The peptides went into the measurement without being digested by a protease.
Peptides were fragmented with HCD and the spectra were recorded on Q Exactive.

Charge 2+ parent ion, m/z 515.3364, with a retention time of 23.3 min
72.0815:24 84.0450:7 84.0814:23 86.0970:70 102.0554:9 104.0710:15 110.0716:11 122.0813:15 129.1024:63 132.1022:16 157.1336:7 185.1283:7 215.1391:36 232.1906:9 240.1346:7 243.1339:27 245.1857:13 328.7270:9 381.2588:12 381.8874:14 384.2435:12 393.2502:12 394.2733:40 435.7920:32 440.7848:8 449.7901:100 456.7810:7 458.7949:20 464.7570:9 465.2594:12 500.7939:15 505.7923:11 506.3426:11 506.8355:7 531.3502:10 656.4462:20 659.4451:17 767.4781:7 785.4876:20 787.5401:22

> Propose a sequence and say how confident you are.
LEKKSKAII
Conf.: secure
Not ruled out: none found

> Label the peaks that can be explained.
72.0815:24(?) 84.0450:7(E-H2O immonium) 84.0814:23(K-NH3 immonium) 86.0970:70(L/I immonium) 102.0554:9(E immonium) 104.0710:15(?) 110.0716:11(?) 122.0813:15(?) 129.1024:63(?) 132.1022:16(y1) 157.1336:7(int(AI-CO)) 185.1283:7(int(AI)) 215.1391:36(a2) 232.1906:9(?) 240.1346:7(?) 243.1339:27(b2) 245.1857:13(y2) 328.7270:9(?) 381.2588:12(?) 381.8874:14(?) 384.2435:12(b7-H2O^2) 393.2502:12(b7^2) 394.2733:40(y7^2) 435.7920:32(?) 440.7848:8(b8-H2O^2) 449.7901:100(b8^2) 456.7810:7(?) 458.7949:20(y8^2) 464.7570:9(?) 465.2594:12(?) 500.7939:15(?) 505.7923:11(?) 506.3426:11(?) 506.8355:7(?) 531.3502:10(y5) 656.4462:20(?) 659.4451:17(y6) 767.4781:7(b7-H2O) 785.4876:20(b7) 787.5401:22(y7)

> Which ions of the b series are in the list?
b2, b7 and b8.

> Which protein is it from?
Eukaryotic translation initiation factor 4 gamma 1 (EIF4G1, Q04637), residues 1242 to 1250.

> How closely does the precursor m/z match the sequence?
The computed m/z is 515.3370; the error is therefore -1.1 ppm.

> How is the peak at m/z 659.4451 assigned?
That's y6 at m/z 659.4451, in other words the last 6 residues (KSKAII), charge 1+.